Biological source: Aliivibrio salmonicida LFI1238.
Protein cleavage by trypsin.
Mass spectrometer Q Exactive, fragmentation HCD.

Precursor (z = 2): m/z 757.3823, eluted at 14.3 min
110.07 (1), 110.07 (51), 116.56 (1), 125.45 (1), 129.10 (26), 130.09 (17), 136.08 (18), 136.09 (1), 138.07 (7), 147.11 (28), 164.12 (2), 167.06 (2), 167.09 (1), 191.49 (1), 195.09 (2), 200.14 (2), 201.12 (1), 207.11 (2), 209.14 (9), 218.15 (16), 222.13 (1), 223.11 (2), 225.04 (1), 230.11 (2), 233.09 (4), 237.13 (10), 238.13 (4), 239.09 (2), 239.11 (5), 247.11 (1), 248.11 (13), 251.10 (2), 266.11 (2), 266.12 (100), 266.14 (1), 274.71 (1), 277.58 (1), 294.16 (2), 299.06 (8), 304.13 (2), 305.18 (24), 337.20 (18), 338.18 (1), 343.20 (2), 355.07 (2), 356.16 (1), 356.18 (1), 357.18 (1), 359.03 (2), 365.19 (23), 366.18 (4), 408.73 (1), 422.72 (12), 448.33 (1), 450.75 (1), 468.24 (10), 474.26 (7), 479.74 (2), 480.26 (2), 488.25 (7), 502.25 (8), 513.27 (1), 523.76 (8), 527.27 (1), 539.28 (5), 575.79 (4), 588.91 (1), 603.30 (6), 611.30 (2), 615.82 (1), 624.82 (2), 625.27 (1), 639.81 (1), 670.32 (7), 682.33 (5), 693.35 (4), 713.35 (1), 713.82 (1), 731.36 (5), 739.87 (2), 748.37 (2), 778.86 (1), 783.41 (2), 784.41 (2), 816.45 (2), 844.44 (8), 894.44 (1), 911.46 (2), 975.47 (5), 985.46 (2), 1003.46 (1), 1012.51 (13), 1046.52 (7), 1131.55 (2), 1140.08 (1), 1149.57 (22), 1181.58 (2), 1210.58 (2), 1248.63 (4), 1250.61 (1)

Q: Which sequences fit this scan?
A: AGHVHTQIMAYSAK
Certainty: high, 99%

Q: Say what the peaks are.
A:
* 266.12 = b3
* 110.07 = imm. H
* 147.11 = y1
* 129.10 = y1-H2O
* 305.18 = y3
* 365.19 = b4
* 1149.57 = y10
* 337.20 = a4
* 136.08 = imm. Y
* 130.09 = y1-NH3
* 218.15 = y2
* 1012.51 = y9
* 248.11 = b3-H2O
* 422.72 = b8(2+)
* 468.24 = y4
* 237.13 = int. HV
* 209.14 = int. HV-CO
* 523.76 = b10(2+)
* 844.44 = b8
* 502.25 = b5
* 474.26 = a5
* 1046.52 = b10
* 488.25 = b9(2+)
* 670.32 = y6
* 603.30 = b6
* 731.36 = b7
* 239.11 = int. HT
* 539.28 = y5
* 975.47 = b9
* 366.18 = b7(2+)
* 1248.63 = y11
* 233.09 = int. YS-H2O
* 238.13 = a3
* 693.35 = y12(2+)
* 230.11 = int. TQ
* 911.46 = y8
* 748.37 = precursor-H2O(2+)
* 480.26 = int. HTQI
* 200.14 = y2-H2O
* 1131.55 = y10-H2O
* 294.16 = int. GHV
* 223.11 = int. YS-CO
* 195.09 = int. GH
* 624.82 = y11(2+)
* 783.41 = y7
* 251.10 = int. YS
* 343.20 = int. TQI
* 816.45 = a8
* 713.35 = b7-H2O
* 894.44 = y8-NH3
* 357.18 = b7-H2O(2+)
* 615.82 = y11-H2O(2+)
* 338.18 = int. VHT
* 201.12 = y2-NH3
* 167.09 = int. GH-CO

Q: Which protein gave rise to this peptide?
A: Delta-aminolevulinic acid dehydratase (hemB, B6EHB2), residues 191 to 204.